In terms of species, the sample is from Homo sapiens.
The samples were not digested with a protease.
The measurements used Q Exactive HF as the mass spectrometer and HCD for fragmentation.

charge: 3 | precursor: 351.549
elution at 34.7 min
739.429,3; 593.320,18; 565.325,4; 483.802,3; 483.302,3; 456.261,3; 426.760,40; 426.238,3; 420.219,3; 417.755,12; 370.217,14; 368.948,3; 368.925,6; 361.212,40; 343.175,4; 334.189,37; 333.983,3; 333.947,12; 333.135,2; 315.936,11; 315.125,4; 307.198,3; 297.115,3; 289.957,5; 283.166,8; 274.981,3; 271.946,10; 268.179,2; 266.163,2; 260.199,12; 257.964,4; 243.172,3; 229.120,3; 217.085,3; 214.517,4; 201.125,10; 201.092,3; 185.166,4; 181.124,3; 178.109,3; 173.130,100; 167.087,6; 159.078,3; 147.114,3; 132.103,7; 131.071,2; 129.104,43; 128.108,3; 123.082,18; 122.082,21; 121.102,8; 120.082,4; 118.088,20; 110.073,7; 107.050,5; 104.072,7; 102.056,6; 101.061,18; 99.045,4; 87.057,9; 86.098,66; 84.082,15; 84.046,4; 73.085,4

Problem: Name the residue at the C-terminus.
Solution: Valine, symbol V.

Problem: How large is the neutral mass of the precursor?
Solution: Take the m/z, subtract 1.00728, multiply what remains by 3, and you get 1051.625 Da.

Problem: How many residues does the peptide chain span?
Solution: The peptide is 9 residues long.

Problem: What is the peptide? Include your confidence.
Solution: SLLHRNITV, near certain

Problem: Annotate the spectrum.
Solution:
Imm-L/I	86.098
Imm-N	87.057
Imm-H	110.073
y1	118.088
a2	173.130
b2	201.125
b6++	361.212
y6++	370.217
b7++	417.755
y7++	426.760
y8++	483.302
y8++ M+1	483.802
y6	739.429

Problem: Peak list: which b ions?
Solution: b2, b6 and b7.

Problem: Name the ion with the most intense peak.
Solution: That peak, m/z 173.130, is a2: the first 2 residues (SL), charge 1+, minus CO.

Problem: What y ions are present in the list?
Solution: y1, y6, y7 and y8.